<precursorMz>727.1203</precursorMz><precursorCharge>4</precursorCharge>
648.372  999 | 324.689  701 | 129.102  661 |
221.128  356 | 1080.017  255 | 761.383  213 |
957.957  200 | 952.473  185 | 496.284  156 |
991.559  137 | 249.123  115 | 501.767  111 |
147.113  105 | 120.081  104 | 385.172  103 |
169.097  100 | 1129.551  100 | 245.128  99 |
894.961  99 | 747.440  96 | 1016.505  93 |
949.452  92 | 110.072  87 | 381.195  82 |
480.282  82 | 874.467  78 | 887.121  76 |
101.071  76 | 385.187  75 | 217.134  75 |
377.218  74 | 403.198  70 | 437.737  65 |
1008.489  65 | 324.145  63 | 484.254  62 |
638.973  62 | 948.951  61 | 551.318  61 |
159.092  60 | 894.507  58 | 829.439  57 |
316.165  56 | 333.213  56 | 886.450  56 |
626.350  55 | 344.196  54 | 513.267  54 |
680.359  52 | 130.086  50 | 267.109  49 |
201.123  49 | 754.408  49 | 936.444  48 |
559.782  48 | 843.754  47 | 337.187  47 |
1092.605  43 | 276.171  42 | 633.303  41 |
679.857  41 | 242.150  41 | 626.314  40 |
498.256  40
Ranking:
- TFKPGTEIQDMIWHETPFVPAFSVK, probability 99%
Mods: none | Elemental formula: C137H201N31O37S | Error: +0.0 ppm | Backbone bonds with an ion: 17 of 24 | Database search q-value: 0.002 | Protein: Uncharacterized protein YphF (yphF, P39911) | Residues: 201-225 | Precursor neutral mass: 2904.452 Da
Interpreted peaks: 101.071 = imm Q | 110.072 = imm H | 120.081 = imm F | 129.102 = y1-H2O | 130.086 = y1-NH3 | 147.113 = y1 | 159.092 = imm W | 169.097 = internal PA | 217.134 = internal PF-CO | 221.128 = a2 | 242.150 = internal IQ | 245.128 = internal PF | 249.123 = b2 | 267.109 = internal HE | 276.171 = internal FK | 316.165 = internal PAF | 324.145 = internal WH | 324.689 = y6++ | 333.213 = y3 | 344.196 = internal PFV | 377.218 = b3 | 381.195 = b7++ | 385.172 = internal PGTE | 403.198 = internal PAFS | 437.737 = b8++ | 480.282 = y4 | 496.284 = y9++ | 498.256 = internal PGTEI | 501.767 = b9++ | 551.318 = y5 | 626.314 = internal PGTEIQ | 638.973 = b16+++ | 648.372 = y6 | 679.857 = y12++ | 680.359 = y12++ isotope | 747.440 = y7 | 761.383 = b7 | 829.439 = y14++ | 843.754 = y22+++ | 874.467 = b8 | 886.450 = y23+++ | 894.507 = y8 | 894.961 = y15++ | 948.951 = b16-H2O++ | 949.452 = b16-H2O++ isotope | 952.473 = y16++ | 957.957 = b16++ | 991.559 = y9 | 1016.505 = y17++ | 1080.017 = b18++ | 1092.605 = y10 | 1129.551 = b19++

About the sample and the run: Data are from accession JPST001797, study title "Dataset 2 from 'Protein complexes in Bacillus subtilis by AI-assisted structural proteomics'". Biological source: Bacillus subtilis subsp. subtilis str. 168. Recorded for this sample: strain: 168; material: cell debris (insoluble fraction); treatment: in-cell crosslinking with DSSO; fraction: SCX 09. Enzyme: trypsin. Which instrument? Q Exactive HF.